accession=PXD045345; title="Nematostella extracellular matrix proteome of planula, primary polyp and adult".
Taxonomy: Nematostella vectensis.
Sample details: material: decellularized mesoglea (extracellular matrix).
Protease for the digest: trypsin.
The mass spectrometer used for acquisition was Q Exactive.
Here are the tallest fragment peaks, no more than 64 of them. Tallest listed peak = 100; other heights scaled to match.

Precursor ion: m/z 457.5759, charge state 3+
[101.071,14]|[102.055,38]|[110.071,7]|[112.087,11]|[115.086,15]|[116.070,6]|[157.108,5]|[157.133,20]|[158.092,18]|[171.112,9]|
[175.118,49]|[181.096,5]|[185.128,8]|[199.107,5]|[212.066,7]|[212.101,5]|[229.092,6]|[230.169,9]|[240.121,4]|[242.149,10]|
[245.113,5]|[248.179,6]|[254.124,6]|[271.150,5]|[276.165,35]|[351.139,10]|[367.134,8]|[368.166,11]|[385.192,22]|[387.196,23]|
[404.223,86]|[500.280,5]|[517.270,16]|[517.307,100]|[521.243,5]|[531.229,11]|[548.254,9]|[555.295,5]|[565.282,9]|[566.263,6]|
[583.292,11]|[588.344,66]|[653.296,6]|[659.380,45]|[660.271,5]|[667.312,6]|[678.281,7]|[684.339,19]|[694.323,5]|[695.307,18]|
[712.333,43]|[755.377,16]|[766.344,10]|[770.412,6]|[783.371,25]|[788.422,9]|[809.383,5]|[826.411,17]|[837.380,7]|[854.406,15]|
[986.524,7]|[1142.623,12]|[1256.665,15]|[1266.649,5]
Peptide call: NNRPTEAALQTR
Estimated confidence: 99%
Modifications: none
Theoretical neutral mass: 1369.7062 Da
Precursor error: -0.3 ppm
Protein: Clathrin heavy chain (NEMVEDRAFT_v1g163153, A7RVC0)
Measured neutral mass: 1369.706 Da
Labelled peaks: 175.118 = y1; 276.165 = y2; 404.223 = y3; 517.307 = y4; 588.344 = y5; 659.380 = y6; 788.422 = y7; 986.524 = y9; 1142.623 = y10; 1256.665 = y11; 229.092 = b2; 385.192 = b3; 583.292 = b5; 712.333 = b6; 783.371 = b7; 854.406 = b8; 157.108 = y1-H2O; 158.092 = y1-NH3; 387.196 = y3-NH3; 500.280 = y4-NH3; 770.412 = y7-H2O; 212.066 = b2-NH3; 368.166 = b3-NH3; 565.282 = b5-H2O; 566.263 = b5-NH3; 694.323 = b6-H2O; 695.307 = b6-NH3; 766.344 = b7-NH3; 837.380 = b8-NH3; 555.295 = a5; 684.339 = a6; 755.377 = a7; 826.411 = a8; 157.133 = int. AL-CO; 171.112 = int. PT-CO; 181.096 = int. PT-H2O; 185.128 = int. AL; 199.107 = int. PT; 242.149 = int. LQ; 271.150 = int. NR; 101.071 = imm(Q); 102.055 = imm(E); 112.087 = imm(R-NH3)